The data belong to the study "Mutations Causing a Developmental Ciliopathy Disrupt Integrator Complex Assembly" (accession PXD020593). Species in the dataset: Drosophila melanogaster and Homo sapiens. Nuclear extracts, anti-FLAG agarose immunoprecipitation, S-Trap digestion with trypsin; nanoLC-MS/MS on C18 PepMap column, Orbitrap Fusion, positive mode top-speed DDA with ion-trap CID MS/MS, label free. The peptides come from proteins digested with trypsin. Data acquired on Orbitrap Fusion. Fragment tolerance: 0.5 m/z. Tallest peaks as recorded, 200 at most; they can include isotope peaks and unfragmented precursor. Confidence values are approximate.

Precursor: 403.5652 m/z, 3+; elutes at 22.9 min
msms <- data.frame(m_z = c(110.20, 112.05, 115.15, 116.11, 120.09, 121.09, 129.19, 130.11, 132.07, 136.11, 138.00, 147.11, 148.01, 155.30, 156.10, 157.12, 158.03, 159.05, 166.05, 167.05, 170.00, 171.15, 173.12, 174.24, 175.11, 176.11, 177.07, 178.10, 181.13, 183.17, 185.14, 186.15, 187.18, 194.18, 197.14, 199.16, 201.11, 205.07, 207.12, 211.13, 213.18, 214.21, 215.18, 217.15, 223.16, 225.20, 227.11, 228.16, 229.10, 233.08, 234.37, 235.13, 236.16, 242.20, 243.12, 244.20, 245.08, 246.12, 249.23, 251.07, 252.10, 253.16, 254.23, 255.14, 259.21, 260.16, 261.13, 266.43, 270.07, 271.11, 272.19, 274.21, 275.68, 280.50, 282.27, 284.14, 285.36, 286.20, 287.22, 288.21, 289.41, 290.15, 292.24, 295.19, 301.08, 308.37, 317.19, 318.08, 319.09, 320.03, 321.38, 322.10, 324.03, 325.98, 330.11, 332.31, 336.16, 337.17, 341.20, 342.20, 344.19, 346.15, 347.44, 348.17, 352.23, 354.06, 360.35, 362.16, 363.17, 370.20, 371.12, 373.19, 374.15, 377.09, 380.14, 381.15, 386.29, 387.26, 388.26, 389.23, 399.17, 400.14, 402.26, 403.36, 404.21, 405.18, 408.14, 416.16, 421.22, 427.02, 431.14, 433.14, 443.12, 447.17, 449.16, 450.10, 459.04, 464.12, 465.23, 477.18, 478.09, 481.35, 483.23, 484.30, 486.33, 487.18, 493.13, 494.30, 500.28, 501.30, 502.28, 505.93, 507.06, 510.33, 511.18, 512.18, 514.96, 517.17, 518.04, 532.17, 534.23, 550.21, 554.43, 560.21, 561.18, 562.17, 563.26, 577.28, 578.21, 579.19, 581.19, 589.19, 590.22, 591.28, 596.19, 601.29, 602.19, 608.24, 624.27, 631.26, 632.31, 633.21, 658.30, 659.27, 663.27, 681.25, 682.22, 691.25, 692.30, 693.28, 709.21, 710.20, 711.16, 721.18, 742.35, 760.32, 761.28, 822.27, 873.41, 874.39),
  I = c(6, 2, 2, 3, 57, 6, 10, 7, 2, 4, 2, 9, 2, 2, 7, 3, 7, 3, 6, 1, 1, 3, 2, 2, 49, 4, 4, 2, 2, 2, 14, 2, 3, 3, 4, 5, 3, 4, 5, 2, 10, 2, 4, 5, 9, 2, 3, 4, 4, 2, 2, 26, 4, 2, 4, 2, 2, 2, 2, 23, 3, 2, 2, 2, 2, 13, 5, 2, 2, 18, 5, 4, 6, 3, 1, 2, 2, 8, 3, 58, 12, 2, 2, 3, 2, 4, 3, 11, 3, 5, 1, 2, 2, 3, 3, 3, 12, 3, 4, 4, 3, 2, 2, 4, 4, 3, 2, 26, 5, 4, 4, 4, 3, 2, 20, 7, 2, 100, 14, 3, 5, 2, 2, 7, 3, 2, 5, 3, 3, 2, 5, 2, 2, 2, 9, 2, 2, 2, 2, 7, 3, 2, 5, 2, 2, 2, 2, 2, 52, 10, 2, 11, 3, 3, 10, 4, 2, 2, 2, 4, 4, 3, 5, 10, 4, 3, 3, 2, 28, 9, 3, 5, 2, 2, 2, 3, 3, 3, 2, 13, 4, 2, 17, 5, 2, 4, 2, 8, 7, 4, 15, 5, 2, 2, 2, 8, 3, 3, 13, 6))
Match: TPHLEMLVLR (prob. 99%)
PTMs: none
Molecular formula: C54H93N15O14S
Precursor error: -0.8 ppm
Bonds covered: 8 of 9
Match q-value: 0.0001
Measured neutral mass: 1207.674 Da
Residues the ladder does not order: T1-P2
Ions assigned:
175.11 → y(1)
288.21 → y(2)
387.26 → y(3)
500.28 → y(4)
631.26 → y(5)
760.32 → y(6)
873.41 → y(7)
505.93 → y(8)++
336.16 → b(3)
449.16 → b(4)
578.21 → b(5)
709.21 → b(6)
271.11 → y(2)-NH3
318.08 → b(3)-H2O
560.21 → b(5)-H2O
691.25 → b(6)-H2O
388.26 → y(3) M+1
450.10 → b(4) M+1
501.30 → y(4) M+1
561.18 → b(5)-H2O M+1
579.19 → b(5) M+1
632.31 → y(5) M+1
710.20 → b(6) M+1
761.28 → y(6) M+1
874.39 → y(7) M+1